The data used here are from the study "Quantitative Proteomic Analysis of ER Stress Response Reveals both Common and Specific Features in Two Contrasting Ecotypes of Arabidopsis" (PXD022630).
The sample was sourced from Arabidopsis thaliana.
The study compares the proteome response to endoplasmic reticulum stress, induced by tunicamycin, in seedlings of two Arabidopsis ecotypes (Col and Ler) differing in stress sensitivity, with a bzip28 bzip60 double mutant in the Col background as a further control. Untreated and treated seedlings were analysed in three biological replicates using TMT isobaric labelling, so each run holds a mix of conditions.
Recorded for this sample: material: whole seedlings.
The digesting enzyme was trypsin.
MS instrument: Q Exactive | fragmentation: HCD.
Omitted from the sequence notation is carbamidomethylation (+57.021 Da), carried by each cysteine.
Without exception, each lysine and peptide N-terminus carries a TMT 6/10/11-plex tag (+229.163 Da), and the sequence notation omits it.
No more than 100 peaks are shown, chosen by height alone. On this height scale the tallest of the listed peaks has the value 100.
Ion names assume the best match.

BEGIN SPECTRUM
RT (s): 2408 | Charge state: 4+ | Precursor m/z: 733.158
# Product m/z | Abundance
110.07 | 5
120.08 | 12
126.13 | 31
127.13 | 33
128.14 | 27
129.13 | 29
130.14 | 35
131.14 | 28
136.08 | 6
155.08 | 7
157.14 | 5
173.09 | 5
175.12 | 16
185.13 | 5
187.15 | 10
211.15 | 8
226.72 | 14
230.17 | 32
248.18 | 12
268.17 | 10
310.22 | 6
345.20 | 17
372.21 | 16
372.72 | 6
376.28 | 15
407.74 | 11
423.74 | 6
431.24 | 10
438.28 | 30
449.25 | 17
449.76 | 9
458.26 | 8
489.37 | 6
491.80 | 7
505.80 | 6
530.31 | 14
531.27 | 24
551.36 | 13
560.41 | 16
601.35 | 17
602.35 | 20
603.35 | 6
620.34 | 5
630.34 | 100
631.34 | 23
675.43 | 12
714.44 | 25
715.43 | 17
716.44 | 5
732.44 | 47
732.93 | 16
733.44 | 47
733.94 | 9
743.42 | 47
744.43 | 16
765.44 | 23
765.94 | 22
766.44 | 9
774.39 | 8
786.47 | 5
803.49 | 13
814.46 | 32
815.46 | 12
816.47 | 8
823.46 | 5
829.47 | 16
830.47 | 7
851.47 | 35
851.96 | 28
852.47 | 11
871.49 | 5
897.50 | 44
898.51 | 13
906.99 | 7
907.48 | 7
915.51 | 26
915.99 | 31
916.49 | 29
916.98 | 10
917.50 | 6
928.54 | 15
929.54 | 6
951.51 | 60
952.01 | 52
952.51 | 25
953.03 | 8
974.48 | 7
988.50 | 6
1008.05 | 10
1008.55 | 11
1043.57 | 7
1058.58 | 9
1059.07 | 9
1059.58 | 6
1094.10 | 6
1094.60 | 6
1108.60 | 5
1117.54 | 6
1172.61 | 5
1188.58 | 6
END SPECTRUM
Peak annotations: {"126.13": "tag reporter", "127.13": "tag reporter", "128.14": "tag reporter", "129.13": "tag reporter", "130.14": "tag reporter", "131.14": "tag reporter", "155.08": "int(AT-H2O)", "157.14": "int(IA-CO)", "173.09": "int(AT)", "175.12": "y1", "185.13": "int(IA)", "230.17": "tag ion", "345.20": "b1", "431.24": "y4", "530.31": "y5", "531.27": "b3", "601.35": "y6", "602.35": "a4", "603.35": "a4 isotope", "630.34": "b4", "631.34": "b4 isotope", "714.44": "y7", "715.43": "a5", "716.44": "a5 isotope", "743.42": "b5", "744.43": "b5 isotope", "765.44": "y12++", "765.94": "y12++ isotope", "766.44": "y12++ 2nd isotope", "786.47": "a6", "814.46": "b6", "815.46": "b6 isotope", "816.47": "b6 2nd isotope", "829.47": "y8", "830.47": "y8 isotope", "851.47": "y14++", "851.96": "y14++ isotope", "852.47": "y14++ 2nd isotope", "897.50": "b7-H2O", "898.51": "b7-H2O isotope", "906.99": "y15-H2O++", "907.48": "y15-H2O++ isotope", "915.51": "b7", "915.99": "y15++", "916.49": "y15++ isotope", "916.98": "y15++ 2nd isotope", "928.54": "y9", "929.54": "y9 isotope", "951.51": "y16++", "952.01": "y16++ isotope", "952.51": "y16++ 2nd isotope", "1008.05": "y17++", "1008.55": "y17++ isotope", "1043.57": "y10", "1058.58": "y18++", "1059.07": "y18++ isotope", "1059.58": "y18++ 2nd isotope", "1094.10": "y19++", "1094.60": "y19++ isotope", "1108.60": "b17++", "1172.61": "y11"}
First choice: N(+0.98)GEVIATIAEGDKEDVDLAVNAAR
Estimated confidence: 99%
Mods: deamidation on N1; Explained intensity: 72%; Bonds covered: 19 of 23; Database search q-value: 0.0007; Order not shown by the fragments: G2-E3, G11-D12, N21-A23